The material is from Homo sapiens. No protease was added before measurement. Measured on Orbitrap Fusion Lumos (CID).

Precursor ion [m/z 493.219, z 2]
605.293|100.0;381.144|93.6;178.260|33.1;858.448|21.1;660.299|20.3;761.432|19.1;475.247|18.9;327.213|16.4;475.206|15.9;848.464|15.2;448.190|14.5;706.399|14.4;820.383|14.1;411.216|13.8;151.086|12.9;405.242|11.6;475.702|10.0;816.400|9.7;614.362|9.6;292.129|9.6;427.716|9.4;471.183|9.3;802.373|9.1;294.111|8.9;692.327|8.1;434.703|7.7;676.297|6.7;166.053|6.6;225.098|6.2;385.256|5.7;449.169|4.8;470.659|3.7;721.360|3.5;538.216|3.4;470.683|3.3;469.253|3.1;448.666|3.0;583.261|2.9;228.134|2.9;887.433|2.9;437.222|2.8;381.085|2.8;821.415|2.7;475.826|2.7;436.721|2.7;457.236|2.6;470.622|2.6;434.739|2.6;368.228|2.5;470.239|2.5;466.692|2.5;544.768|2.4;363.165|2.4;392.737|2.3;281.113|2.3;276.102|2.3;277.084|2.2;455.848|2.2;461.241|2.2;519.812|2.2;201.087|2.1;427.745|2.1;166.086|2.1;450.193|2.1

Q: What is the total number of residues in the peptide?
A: Length: 8 residues.

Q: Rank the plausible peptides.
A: YQAELSQM(+15.99) (almost certain)

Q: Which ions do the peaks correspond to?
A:
166.053,y1
294.111,y2
381.144,y3
292.129,b2
363.165,b3
605.293,b5
692.327,b6
820.383,b7
276.102,y2-H2O
277.084,y2-NH3
676.297,y6-H2O
802.373,b7-H2O
201.087,int(AE)
Probably co-isolated: VARPPGQDF, 2+, precursor 493.76. Ions: y1 166.086, y2 281.113, b3 327.213, y6 660.299, b7 706.399, y7 816.400, y8 887.433